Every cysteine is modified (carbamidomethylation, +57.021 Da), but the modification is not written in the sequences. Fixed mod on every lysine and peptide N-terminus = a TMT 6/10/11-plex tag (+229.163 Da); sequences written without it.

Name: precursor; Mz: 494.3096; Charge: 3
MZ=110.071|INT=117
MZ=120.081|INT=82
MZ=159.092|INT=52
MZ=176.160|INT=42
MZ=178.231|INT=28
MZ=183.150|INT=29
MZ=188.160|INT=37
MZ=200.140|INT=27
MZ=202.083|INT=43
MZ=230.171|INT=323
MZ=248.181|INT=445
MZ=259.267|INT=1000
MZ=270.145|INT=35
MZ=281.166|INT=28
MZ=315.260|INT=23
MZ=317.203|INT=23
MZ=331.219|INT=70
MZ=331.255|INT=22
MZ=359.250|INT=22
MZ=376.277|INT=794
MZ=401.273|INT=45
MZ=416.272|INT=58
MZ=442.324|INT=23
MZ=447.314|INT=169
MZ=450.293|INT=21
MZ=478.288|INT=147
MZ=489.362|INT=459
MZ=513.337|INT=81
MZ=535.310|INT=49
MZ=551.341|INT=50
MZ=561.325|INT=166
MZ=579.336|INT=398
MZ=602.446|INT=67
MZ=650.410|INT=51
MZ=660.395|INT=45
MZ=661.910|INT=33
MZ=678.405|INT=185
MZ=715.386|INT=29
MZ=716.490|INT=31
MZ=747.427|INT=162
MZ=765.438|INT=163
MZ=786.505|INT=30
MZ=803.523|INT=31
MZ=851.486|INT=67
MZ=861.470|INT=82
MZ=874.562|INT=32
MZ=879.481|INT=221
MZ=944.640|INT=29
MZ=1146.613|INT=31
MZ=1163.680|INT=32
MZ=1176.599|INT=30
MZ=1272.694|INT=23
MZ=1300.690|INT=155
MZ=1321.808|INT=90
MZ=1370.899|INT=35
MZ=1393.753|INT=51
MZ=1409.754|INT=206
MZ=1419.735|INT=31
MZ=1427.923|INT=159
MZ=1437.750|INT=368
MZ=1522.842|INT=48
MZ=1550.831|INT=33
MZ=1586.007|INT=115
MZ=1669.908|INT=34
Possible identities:
#1 TFTVSNLIK | almost certain, 99%
Mods: only the fixed ones | Chemical formula: C63[13C]8H119N13[15N]2O18 | Mass error: +0.2 ppm | Bonds covered: 8 of 8 | Organism: Bacillus subtilis | Observed mass: 1479.907 Da | Stretches of unproven order: none
Identified fragments: 120.081 [immonium F] | 202.083 [internal SN] | 230.171 [intact tag] | 331.219 [b1] | 359.250 [y1-NH3] | 376.277 [y1] | 450.293 [a2] | 478.288 [b2] | 489.362 [y2] | 551.341 [a3] | 561.325 [b3-H2O] | 579.336 [b3] | 602.446 [y3] | 650.410 [a4] | 660.395 [b4-H2O] | 678.405 [b4] | 716.490 [y4] | 747.427 [b5-H2O] | 765.438 [b5] | 803.523 [y5] | 851.486 [a6] | 861.470 [b6-H2O] | 879.481 [b6]

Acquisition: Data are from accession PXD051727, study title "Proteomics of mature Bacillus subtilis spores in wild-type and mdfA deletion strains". Sample: Bacillus subtilis PY79. Conditions of this sample: strain: PY79; material: mature spores; extract: high pH reversed-phase peptide fraction; fraction: 8. Protease used: trypsin. Acquisition instrument: Orbitrap Fusion.